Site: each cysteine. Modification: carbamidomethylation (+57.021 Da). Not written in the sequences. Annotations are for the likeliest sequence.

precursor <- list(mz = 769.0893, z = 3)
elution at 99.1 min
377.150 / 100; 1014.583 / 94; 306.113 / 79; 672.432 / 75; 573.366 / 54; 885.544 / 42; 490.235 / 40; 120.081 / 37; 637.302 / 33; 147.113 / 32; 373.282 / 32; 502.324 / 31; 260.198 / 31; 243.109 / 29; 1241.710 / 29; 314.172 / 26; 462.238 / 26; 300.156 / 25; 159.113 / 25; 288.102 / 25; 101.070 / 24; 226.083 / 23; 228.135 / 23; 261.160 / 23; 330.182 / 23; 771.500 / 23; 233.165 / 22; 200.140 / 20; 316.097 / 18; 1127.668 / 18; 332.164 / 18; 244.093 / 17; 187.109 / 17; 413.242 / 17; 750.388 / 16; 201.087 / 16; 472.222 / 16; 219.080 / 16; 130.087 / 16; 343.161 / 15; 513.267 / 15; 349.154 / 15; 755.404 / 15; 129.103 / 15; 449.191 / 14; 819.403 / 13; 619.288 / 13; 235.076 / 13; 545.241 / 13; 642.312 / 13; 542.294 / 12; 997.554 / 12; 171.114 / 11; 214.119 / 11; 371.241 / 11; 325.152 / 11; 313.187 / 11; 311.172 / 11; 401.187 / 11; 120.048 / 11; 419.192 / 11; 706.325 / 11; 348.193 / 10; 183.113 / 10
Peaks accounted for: 147.113 (y1), 260.198 (y2), 373.282 (y3), 502.324 (y4), 573.366 (y5), 672.432 (y6), 771.500 (y7), 885.544 (y8), 1014.583 (y9), 1127.668 (y10), 1241.710 (y11), 377.150 (b4), 490.235 (b5), 637.302 (b6), 750.388 (b7), 129.103 (y1-18), 130.087 (y1-17), 997.554 (y9-17), 472.222 (b5-18), 619.288 (b6-18), 819.403 (b8-18), 349.154 (a4), 462.238 (a5), 159.113 (int(SV-28)), 171.114 (int(VA)), 187.109 (int(SV)), 200.140 (int(VQ-28)), 201.087 (int(AE)), 214.119 (int(NV)), 219.080 (int(SM)), 226.083 (int(EN-18)), 228.135 (int(VQ)), 233.165 (int(IF-28)), 243.109 (int(QN)), 244.093 (int(EN)), 261.160 (int(IF)), 288.102 (int(SMS-18)), 300.156 (int(VAE)), 306.113 (int(SMS)), 313.187 (int(NVV)), 314.172 (int(AEL)), 325.152 (int(ENV-18)), 330.182 (int(SIF-18)), 332.164 (int(MSI)), 343.161 (int(ENV)), 348.193 (int(SIF)), 413.242 (int(VAEL)), 101.070 (imm Q), 120.081 (imm F)
What it could be:
- ASMSIFLSVQNIENVVAELLK [high, 99%]
Mods: none | Calculated monoisotopic mass: 2304.2399 Da | Explained intensity: 88% | Backbone bonds with an ion: 15 of 20 | Observed mass: 2304.246 Da | Stretches of unproven order: A1-S4, S8-Q10

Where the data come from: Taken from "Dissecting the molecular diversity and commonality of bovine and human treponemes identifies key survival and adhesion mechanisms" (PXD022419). The sample: material: cell pellet. Proteolytic enzyme: trypsin. Instrument | Q Exactive.